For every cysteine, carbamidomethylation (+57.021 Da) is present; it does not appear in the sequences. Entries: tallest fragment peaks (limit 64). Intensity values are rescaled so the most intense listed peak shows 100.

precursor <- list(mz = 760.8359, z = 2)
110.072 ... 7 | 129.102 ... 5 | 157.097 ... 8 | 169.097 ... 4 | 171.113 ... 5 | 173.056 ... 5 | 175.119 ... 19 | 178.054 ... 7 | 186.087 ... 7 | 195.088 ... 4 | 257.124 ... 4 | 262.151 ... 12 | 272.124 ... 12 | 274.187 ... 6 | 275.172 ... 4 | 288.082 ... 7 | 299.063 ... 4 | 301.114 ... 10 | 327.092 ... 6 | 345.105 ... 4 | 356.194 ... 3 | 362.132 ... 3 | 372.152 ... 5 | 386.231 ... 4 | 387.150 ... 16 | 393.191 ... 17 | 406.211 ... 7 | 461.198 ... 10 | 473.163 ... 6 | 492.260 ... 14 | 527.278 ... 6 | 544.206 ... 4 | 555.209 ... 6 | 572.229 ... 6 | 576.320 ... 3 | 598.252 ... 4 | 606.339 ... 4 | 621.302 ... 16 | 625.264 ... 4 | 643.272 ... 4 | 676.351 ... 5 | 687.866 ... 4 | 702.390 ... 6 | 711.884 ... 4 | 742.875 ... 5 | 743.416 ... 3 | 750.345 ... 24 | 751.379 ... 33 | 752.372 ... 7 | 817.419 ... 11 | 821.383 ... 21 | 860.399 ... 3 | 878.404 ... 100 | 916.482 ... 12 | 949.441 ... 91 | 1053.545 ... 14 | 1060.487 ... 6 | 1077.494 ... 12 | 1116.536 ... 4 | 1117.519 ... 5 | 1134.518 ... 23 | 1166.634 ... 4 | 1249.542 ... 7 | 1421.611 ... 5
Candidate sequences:
#1 VGDDGQAGAEEVMSR - firm
Modified residues: none | Monoisotopic mass: 1519.6573 Da | Mass error: -0.0 ppm | Matched intensity: 67% | Bond coverage: 13 of 14 | From protein: Glutamyl-tRNA(Gln) amidotransferase subunit A (gatA, Q0RDI2) | Precursor neutral mass: 1519.657 Da
Annotation:
y1 175.119
y2 262.151
y3 393.191
y4 492.260
y5 621.302
y6 750.345
y7 821.383
y8 878.404
y9 949.441
y10 1077.494
y11 1134.518
y12 1249.542
b2 157.097
b3 272.124
b4 387.150
b6 572.229
b7 643.272
y8-H2O 860.399
b6-NH3 555.209
b7-H2O 625.264
a2 129.102
int(GD) 173.056
int(GQ) 186.087
int(GQA) 257.124
int(GDD) 288.082
int(DGQ) 301.114
int(GDDG) 345.105
int(DGQA) 372.152
Looks chimeric with: VAGQLHVDSAGLAQR, charge 2, m/z 761.41; its peaks: b2 171.113, b4 356.194, b6 606.339, y7 702.390, y8 817.419, y9 916.482, y10 1053.545, y11 1166.634

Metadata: The sample was sourced from Frankia alni ACN14a. Sample details: strain: ACN14a. Protein cleavage by trypsin. Recorded on Q Exactive.